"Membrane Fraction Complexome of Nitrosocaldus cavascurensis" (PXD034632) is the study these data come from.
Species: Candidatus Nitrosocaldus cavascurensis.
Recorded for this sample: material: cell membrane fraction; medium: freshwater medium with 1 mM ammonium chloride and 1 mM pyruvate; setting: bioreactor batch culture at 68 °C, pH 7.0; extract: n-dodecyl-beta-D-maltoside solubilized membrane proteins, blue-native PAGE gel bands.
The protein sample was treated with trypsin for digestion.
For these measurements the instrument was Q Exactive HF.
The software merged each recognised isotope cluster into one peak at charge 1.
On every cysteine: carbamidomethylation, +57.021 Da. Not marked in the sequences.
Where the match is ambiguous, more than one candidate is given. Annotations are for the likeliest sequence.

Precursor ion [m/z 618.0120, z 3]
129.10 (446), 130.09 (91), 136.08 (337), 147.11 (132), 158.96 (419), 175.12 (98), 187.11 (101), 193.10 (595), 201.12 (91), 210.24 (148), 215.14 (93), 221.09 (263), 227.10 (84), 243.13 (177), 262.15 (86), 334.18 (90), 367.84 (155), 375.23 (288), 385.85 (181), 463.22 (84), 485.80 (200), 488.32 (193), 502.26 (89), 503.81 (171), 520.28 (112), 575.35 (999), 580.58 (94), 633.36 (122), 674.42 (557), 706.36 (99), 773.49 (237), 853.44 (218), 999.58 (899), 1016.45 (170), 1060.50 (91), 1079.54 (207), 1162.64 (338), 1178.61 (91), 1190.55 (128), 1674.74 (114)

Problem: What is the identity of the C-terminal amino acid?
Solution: It is arginine (R).

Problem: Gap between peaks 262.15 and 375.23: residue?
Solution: That is a gap of 113.08, so it matches leucine or isoleucine (L/I) (residue mass 113.08).

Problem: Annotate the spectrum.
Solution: y1 +R 175.12, y2 +S 262.15, y3 +L 375.23, y4 +L 488.32, y5 +S 575.35, y6 +V 674.42, y7 +V 773.49, y9 +PE 999.58, y10 +Y 1162.64, b2 +GY 221.09, b3 +L 334.18, b4 +E 463.22, b7 +VKY 853.44, b9 +PE 1079.54, b10 +V 1178.61, a2 193.10, int VS 187.11, int SL 201.12, int LE-CO 215.14, int PE 227.10, int LE 243.13, int EVKY 520.28, Imm-Y 136.08

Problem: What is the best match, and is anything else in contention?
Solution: GYLEVKYPEVVSLLSR (0.99)

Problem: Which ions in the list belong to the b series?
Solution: b2, b3, b4, b7, b9 and b10.